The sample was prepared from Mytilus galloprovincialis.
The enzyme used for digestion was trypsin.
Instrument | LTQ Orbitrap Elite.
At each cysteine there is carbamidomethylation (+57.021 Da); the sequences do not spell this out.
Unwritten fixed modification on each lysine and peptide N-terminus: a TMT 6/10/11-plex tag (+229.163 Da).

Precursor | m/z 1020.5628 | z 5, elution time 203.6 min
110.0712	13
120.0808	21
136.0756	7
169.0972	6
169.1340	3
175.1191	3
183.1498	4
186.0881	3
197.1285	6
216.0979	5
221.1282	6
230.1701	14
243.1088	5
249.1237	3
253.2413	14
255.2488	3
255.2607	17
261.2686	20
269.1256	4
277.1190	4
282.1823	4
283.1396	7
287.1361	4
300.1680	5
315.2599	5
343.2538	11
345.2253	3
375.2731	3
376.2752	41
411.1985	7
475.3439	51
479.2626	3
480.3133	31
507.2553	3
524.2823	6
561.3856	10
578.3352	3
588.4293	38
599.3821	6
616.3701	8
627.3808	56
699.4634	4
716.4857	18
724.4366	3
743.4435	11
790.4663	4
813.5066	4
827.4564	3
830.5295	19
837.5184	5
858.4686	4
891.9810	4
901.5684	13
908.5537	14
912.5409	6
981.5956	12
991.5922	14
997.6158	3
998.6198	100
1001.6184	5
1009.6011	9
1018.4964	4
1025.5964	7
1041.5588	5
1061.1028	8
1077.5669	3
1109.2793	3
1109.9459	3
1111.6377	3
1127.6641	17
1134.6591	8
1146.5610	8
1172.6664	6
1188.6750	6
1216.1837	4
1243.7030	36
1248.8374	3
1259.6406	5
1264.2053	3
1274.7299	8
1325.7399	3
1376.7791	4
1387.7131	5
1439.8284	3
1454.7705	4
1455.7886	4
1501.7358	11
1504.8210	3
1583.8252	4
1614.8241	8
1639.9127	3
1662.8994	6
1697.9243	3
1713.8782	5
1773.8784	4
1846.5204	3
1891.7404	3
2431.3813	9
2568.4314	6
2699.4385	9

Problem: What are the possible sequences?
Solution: {"IHFPLATYAPVISAEKAYHEQLSVAEITNATFEPANQLVK": "99%"}

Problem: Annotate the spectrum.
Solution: y1 = 376.2752 | y2 = 475.3439 | y3 = 588.4293 | y4 = 716.4857 | y5 = 830.5295 | y6 = 901.5684 | y7 = 998.6198 | y8 = 1127.6641 | y9 = 1274.7299 | b1 = 343.2538 | b2 = 480.3133 | b3 = 627.3808 | b4 = 724.4366 | b5 = 837.5184 | b6 = 908.5537 | b7 = 1009.6011 | b8 = 1172.6664 | b9 = 1243.7030 | b11 = 1439.8284 | b17++ = 1134.6591 | b18 = 2431.3813 | b18++ = 1216.1837 | b19 = 2568.4314 | b26++ = 1662.8994 | y4-NH3 = 699.4634 | y5-NH3 = 813.5066 | y7-NH3 = 981.5956 | b7-H2O = 991.5922 | b23-NH3++ = 1504.8210 | a1 = 315.2599 | a3 = 599.3821 | internal AP = 169.0972 | internal PV-CO = 169.1340 | internal NA = 186.0881 | internal PV = 197.1285 | internal TN = 216.0979 | internal TF-CO = 221.1282 | internal NQ = 243.1088 | internal TF = 249.1237 | internal TNA-H2O = 269.1256 | internal FE = 277.1190 | internal PLA = 282.1823 | internal PAN = 283.1396 | internal TNA = 287.1361 | internal PANQ = 411.1985 | internal PANQL = 524.2823 | immonium H = 110.0712 | immonium F = 120.0808 | immonium Y = 136.0756 | tag ion = 230.1701